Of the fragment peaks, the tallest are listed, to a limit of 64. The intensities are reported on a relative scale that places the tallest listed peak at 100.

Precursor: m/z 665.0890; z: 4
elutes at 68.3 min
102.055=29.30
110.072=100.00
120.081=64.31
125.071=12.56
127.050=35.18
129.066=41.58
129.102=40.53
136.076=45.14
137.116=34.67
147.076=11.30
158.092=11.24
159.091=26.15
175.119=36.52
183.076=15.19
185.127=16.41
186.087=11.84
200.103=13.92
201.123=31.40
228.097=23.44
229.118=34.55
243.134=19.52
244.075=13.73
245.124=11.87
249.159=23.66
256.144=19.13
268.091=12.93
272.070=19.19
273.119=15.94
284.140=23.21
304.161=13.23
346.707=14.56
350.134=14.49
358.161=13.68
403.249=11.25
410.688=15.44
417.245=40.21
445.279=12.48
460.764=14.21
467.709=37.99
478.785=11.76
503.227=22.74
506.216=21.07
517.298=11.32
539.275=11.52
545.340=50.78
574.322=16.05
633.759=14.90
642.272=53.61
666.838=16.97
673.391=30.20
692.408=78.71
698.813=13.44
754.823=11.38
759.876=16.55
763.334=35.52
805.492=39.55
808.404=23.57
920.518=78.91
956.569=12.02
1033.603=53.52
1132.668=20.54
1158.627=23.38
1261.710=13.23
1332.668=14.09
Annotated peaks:
  110.072 imm H
  920.518 y7
  692.408 y5
  120.081 imm F
  642.272 b11^2
  1033.603 y8
  545.340 y4
  136.076 imm Y
  417.245 y3
  805.492 y6
  467.709 b8^2
  175.119 y1
  763.334 b13^2
  229.118 internal DL
  201.123 internal DL-28
  102.055 imm E
  503.227 b9^2
  1132.668 y9
  243.134 internal LE
  273.119 b2
  410.688 b7^2
  633.759 b11-17^2
  346.707 y5^2
  350.134 internal AYD
  460.764 y7^2
  358.161 internal DLE
  698.813 b12^2
  304.161 y2
  1261.710 y10
  245.124 a2
  186.087 internal NA
  754.823 b13-17^2
  403.249 y6^2
  158.092 y1-17
First choice: [+57.0215]-NTHATTHNAYDLEVIDIFKIER
Confidence: more likely than not

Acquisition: The sample was prepared from Homo sapiens. Enzyme: trypsin. Acquired on Q Exactive with HCD.